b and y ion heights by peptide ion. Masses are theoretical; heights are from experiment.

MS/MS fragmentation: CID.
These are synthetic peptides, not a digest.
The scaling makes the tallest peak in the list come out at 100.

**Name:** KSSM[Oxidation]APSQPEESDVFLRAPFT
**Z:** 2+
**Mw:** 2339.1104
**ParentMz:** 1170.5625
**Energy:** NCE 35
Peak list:
521.239 5% b5; 591.325 18% y5; 704.409 14% y6; 705.324 9% b7
833.382 23% b8; 851.477 32% y7; 910.447 18% y16^2; 945.965 5% y17^2
950.546 64% y8; 953.454 18% b17^2; 988.973 27% b18^2; 1059.478 9% b10
1065.573 14% y9; 1106.515 14% y20^2; 1111.033 32% b20^2; 1152.605 41% y10
1188.520 9% b11; 1281.647 18% y11; 1390.579 27% b13; 1489.647 9% b14
1507.743 100% y13; 1636.716 5% b15; 1722.833 5% y15; 1749.800 5% b16
1819.886 50% y16; 1890.923 9% y17

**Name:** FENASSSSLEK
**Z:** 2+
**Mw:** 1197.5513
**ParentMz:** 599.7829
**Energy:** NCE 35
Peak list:
277.118 51% b2; 325.671 11% y6^2; 391.161 16% b3; 462.198 29% b4
476.271 8% y4; 526.249 3% y10^2; 549.230 11% b5; 563.304 16% y5
636.262 6% b6; 650.336 24% y6; 723.294 3% b7; 737.368 58% y7
808.405 28% y8; 922.448 100% y9; 923.411 32% b9; 1051.490 4% y10
1052.453 3% b10

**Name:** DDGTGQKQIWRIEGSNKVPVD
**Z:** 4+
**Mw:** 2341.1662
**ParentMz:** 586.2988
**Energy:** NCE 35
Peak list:
231.061 5% b2; 330.166 5% y3; 351.656 1% b7^2; 379.706 1% y7^2
389.130 4% b4; 415.686 3% b8^2; 429.234 2% y4; 446.152 2% b5
467.249 1% y12^3; 472.228 10% b9^2; 504.944 5% y13^3; 509.923 2% b13^3
528.930 11% b14^3; 529.280 4% y10^2; 547.630 5% y14^3; 557.329 5% y5
557.941 7% b15^3; 565.267 6% b10^2; 574.210 12% b6; 607.330 5% y11^2
633.015 2% y16^3; 638.654 3% b17^3; 643.318 3% b11^2; 652.022 22% y17^3
671.372 24% y6; 685.704 13% y18^3; 699.860 21% b12^2; 700.370 37% y12^2
702.305 4% b7; 704.027 6% b19^3; 704.711 34% y19^3; 737.050 100% b20^3
743.054 4% y20^3; 756.912 26% y13^2; 758.404 3% y7; 764.381 7% b13^2
792.892 3% b14^2; 815.426 4% y8; 820.941 3% y14^2; 830.364 5% b8
836.408 2% b15^2; 893.429 2% b16^2; 943.448 1% b9; 957.477 3% b17^2

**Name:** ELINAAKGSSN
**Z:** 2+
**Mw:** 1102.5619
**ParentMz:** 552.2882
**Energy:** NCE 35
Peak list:
220.093 15% y2; 243.134 23% b2; 356.218 13% b3; 364.146 18% y4
374.683 7% y8^2; 431.225 37% y9^2; 442.745 3% b9^2; 470.261 8% b4
486.261 7% b10^2; 487.767 5% y10^2; 492.241 47% y5; 541.298 20% b5
563.278 98% y6; 612.335 13% b6; 634.315 42% y7; 740.430 13% b7
748.358 100% y8; 797.452 3% b8; 861.442 38% y9; 884.484 22% b9
971.516 12% b10; 974.527 2% y10

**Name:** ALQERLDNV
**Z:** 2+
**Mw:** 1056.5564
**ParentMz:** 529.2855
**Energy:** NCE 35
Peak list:
185.128 18% b2; 232.129 32% y2; 313.187 16% b3; 347.156 21% y3
356.211 17% b6^2; 413.725 16% b7^2; 437.225 100% y7^2; 442.230 17% b4
460.240 18% y4; 470.746 93% b8^2; 493.767 18% y8^2; 598.331 39% b5
616.341 23% y5; 711.415 56% b6; 745.384 55% y6; 826.442 84% b7
873.442 66% y7; 940.485 20% b8

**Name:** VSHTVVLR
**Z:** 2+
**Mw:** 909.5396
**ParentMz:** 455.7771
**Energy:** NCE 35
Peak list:
175.119 7% y1; 187.108 2% b2; 262.645 2% b5^2; 288.203 7% y2
324.167 60% b3; 362.727 100% y6^2; 368.721 1% b7^2; 387.271 11% y3
406.243 34% y7^2; 425.214 10% b4; 486.340 17% y4; 524.283 4% b5
587.388 36% y5; 623.351 2% b6; 724.446 6% y6; 736.435 3% b7
811.478 1% y7

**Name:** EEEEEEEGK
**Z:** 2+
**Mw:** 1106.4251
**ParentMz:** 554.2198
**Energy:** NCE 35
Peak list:
204.134 44% y2; 231.613 2% y4^2; 259.092 40% b2; 333.177 42% y3
388.135 19% b3; 425.177 41% y7^2; 462.219 92% y4; 489.699 8% y8^2
517.178 22% b4; 591.262 100% y5; 646.220 7% b5; 720.305 58% y6
775.263 5% b6; 849.347 23% y7; 904.305 3% b7; 961.327 1% b8
978.390 2% y8

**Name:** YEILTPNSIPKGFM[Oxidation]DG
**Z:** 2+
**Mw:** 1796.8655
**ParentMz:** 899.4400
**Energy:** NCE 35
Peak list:
293.113 17% b2; 338.102 2% y3; 406.197 24% b3; 519.281 11% b4
589.779 4% y11^2; 620.329 33% b5; 640.303 9% y12^2; 670.286 2% y6
696.845 4% y13^2; 717.382 9% b6; 753.387 33% y14^2; 767.339 100% y7
804.411 11% b14^2; 817.908 9% y15^2; 831.425 4% b7; 861.924 2% b15^2
880.423 7% y8; 918.457 4% b8; 967.455 7% y9; 1031.541 24% b9
1081.498 2% y10; 1178.551 100% y11; 1279.599 28% y12; 1392.683 9% y13

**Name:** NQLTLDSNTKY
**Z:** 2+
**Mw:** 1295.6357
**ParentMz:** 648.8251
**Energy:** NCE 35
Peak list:
243.109 34% b2; 310.176 10% y2; 356.193 39% b3; 411.224 6% y3
457.241 21% b4; 525.267 9% y4; 527.774 6% y9^2; 558.288 27% b10^2
570.325 11% b5; 591.804 4% y10^2; 612.299 21% y5; 685.352 20% b6
727.326 47% y6; 772.384 6% b7; 840.410 45% y7; 886.427 6% b8
941.457 100% y8; 987.474 41% b9; 1054.542 93% y9; 1115.569 16% b10

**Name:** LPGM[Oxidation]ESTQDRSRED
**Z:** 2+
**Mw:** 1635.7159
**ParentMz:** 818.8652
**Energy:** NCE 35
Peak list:
547.247 19% y9^2; 662.322 25% y5; 713.797 100% y12^2; 752.346 44% b13^2
762.323 12% y13^2; 777.349 56% y6; 975.409 19% b9; 1093.487 6% y9

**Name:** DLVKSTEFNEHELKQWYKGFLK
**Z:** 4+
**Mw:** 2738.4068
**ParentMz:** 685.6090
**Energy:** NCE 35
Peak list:
229.118 19% b2; 260.197 2% y2; 328.187 9% b3; 378.226 1% y6^2
407.265 1% y3; 456.282 2% b4; 460.740 1% b8^2; 464.287 14% y4
471.266 6% y7^2; 514.919 1% b13^3; 517.761 4% b9^2; 526.293 51% y12^3
535.295 5% y8^2; 543.314 5% b5; 557.618 5% b14^3; 569.307 5% y13^3
582.283 4% b10^2; 592.382 16% y5; 599.343 15% y9^2; 600.304 9% b15^3
607.321 6% y14^3; 644.361 4% b6; 650.812 18% b11^2; 655.885 14% y10^2
656.344 76% y15^3; 662.330 8% b16^3; 699.358 8% y16^3; 715.333 12% b12^2
716.685 6% b17^3; 720.406 20% y11^2; 733.041 19% y17^3; 755.445 24% y6
759.383 16% b18^3; 762.051 100% y18^3; 771.875 11% b13^2; 773.404 14% b7
778.390 6% b19^3; 788.935 46% y12^2; 804.750 44% y19^3; 827.413 19% b20^3
835.923 11% b14^2; 837.773 44% y20^3; 853.457 15% y13^2; 865.108 66% b21^3
899.952 4% b15^2; 910.478 26% y14^2; 920.472 8% b8; 941.524 20% y7
984.012 19% y15^2; 992.992 5% b16^2; 1034.515 4% b9; 1048.534 11% y16^2
1069.583 25% y8; 1074.523 8% b17^2; 1099.057 6% y17^2; 1138.571 2% b18^2
1142.573 26% y18^2; 1163.558 6% b10; 1167.082 1% b19^2; 1197.678 2% y9
1310.762 2% y10

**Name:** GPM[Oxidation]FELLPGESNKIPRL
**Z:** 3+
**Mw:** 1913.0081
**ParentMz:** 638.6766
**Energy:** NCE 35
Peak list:
302.117 4% b3; 385.256 9% y3; 414.259 2% y7^2; 449.185 5% b4
478.780 2% y8^2; 498.340 6% y4; 507.291 5% y9^2; 555.817 63% y10^2
578.228 8% b5; 612.359 31% y11^2; 626.435 3% y5; 668.901 30% y12^2
691.312 9% b6; 708.845 1% b13^2; 733.422 52% y13^2; 740.478 5% y6
765.387 4% b14^2; 804.396 13% b7; 806.956 100% y14^2; 813.913 1% b15^2
827.510 5% y7; 880.474 34% y15^2; 891.964 5% b16^2; 901.449 2% b8
1013.574 2% y9; 1087.513 1% b10; 1110.627 8% y10

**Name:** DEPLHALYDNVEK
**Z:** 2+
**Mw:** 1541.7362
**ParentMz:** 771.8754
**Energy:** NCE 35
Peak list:
245.077 2% b2; 276.155 4% y2; 342.130 5% b3; 375.224 1% y3
440.724 2% y7^2; 455.214 1% b4; 470.232 1% b8^2; 489.267 14% y4
527.746 1% b9^2; 544.772 25% y9^2; 584.767 5% b10^2; 592.273 10% b5
601.314 4% y10^2; 604.294 6% y5; 634.301 1% b11^2; 649.841 100% y11^2
663.310 10% b6; 714.362 57% y12^2; 767.357 1% y6; 880.441 17% y7
939.457 9% b8; 951.478 26% y8; 1054.484 10% b9; 1088.537 17% y9
1168.527 5% b10; 1201.621 2% y10; 1267.595 6% b11; 1298.674 5% y11
1396.638 7% b12

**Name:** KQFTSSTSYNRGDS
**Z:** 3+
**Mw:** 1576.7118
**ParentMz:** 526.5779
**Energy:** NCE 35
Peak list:
356.156 12% y6^2; 390.698 17% b7^2; 399.672 25% y7^2; 434.199 29% y4
450.196 17% y8^2; 493.712 8% y9^2; 505.277 58% b4; 548.242 38% y5
572.767 8% b10^2; 587.752 8% y11^2; 592.309 8% b5; 650.818 21% b11^2
661.286 8% y12^2; 679.341 29% b6; 711.306 38% y6; 725.316 29% y13^2
736.842 100% b13^2; 780.389 21% b7; 798.338 21% y7; 867.421 8% b8